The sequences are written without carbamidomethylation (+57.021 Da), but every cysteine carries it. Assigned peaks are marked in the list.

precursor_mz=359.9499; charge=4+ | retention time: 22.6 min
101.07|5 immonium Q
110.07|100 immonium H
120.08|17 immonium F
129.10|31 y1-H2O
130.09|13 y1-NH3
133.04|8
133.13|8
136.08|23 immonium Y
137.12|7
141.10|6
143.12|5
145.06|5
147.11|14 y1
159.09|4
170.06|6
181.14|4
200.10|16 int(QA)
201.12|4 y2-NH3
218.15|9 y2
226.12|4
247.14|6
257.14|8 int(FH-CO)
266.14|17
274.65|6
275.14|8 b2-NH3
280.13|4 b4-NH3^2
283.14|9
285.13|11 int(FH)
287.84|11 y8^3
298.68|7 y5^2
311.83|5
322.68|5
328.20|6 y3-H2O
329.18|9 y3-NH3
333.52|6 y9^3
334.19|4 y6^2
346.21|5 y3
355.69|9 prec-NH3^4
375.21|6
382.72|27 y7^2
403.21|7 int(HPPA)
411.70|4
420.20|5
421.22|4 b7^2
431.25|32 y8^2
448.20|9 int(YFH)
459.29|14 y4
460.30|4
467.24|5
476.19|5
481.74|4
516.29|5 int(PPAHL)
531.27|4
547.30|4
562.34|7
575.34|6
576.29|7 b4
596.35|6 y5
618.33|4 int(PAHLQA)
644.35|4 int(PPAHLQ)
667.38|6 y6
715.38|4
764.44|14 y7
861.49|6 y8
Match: KYFHPPAHLQAK
Confidence: secure
PTMs: none

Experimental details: The sample under study is from Homo sapiens. Recorded for this sample: extract: whole proteome; method: triplex SILAC (light/medium/heavy), basic reversed-phase fractionation, Q Exactive; silac mix: light lenalidomide 1 uM, medium lenalidomide 10 uM, heavy DMSO; fraction: 09. For these spectra the fragmentation method was HCD.